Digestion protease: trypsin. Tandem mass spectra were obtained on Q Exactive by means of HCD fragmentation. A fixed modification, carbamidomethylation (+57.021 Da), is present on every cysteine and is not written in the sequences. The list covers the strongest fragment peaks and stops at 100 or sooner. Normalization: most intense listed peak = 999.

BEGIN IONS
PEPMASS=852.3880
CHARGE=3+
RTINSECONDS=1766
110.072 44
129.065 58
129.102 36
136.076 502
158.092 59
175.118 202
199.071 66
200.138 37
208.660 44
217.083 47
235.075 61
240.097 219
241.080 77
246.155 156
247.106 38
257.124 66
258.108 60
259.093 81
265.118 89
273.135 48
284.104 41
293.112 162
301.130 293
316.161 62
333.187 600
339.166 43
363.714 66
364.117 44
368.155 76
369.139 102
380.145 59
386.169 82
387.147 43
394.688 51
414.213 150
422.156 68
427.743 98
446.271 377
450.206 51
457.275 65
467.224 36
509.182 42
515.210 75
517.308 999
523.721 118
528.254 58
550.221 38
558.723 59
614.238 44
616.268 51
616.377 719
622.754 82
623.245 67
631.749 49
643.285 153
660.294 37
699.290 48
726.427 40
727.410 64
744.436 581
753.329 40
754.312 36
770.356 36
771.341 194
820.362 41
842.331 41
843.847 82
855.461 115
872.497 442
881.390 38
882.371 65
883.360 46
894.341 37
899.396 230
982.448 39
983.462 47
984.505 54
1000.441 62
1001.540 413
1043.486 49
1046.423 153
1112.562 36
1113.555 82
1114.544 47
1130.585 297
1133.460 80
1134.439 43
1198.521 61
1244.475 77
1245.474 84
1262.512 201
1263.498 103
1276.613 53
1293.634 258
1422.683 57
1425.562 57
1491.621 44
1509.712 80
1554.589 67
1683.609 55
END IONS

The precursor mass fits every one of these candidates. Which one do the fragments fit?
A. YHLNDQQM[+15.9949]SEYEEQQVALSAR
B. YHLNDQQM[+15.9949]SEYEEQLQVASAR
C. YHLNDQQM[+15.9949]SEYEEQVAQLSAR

A: YHLNDQQM[+15.9949]SEYEEQQVALSAR. b and y ions matched in the spectrum: 29 for A, 26 for B and 27 for C.

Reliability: very high
Annotated peaks:
110.072 imm. H
136.076 imm. Y
158.092 y1-NH3
175.118 y1
199.071 int(SE-H2O)
217.083 int(SE)
235.075 int(M[+15.9949]S)
240.097 int(EQ-H2O)
241.080 int(EE-H2O)
246.155 y2
257.124 int(QQ)
258.108 int(EQ)
259.093 int(EE)
265.118 int(EY-CO)
273.135 a2
293.112 int(EY)
301.130 b2
316.161 y3-NH3
333.187 y3
363.714 y7-H2O 2+
364.117 int(M[+15.9949]SE)
369.139 int(EEQ-H2O)
380.145 int(SEY)
386.169 b6 2+
387.147 int(EEQ)
414.213 b3
422.156 int(EYE)
427.743 y8-H2O 2+
446.271 y4
450.206 b7 2+
515.210 b8-NH3 2+
517.308 y5
523.721 b8 2+
528.254 b4
558.723 b9-NH3 2+
616.377 y6
622.754 b10-H2O 2+
623.245 b10-NH3 2+
631.749 b10 2+
643.285 b5
726.427 y7-H2O
727.410 y7-NH3
744.436 y7
753.329 b6-H2O
754.312 b6-NH3
771.341 b6
820.362 y14-NH3 2+
842.331 b13 2+
855.461 y8-NH3
872.497 y8
881.390 b7-H2O
882.371 b7-NH3
899.396 b7
984.505 y9-NH3
1001.540 y9
1046.423 b8
1112.562 y10-H2O
1113.555 y10-NH3
1130.585 y10
1133.460 b9
1245.474 b10-NH3
1262.512 b10
1276.613 y11-NH3
1293.634 y11
1422.683 y12
1425.562 b11
1509.712 y13
1554.589 b12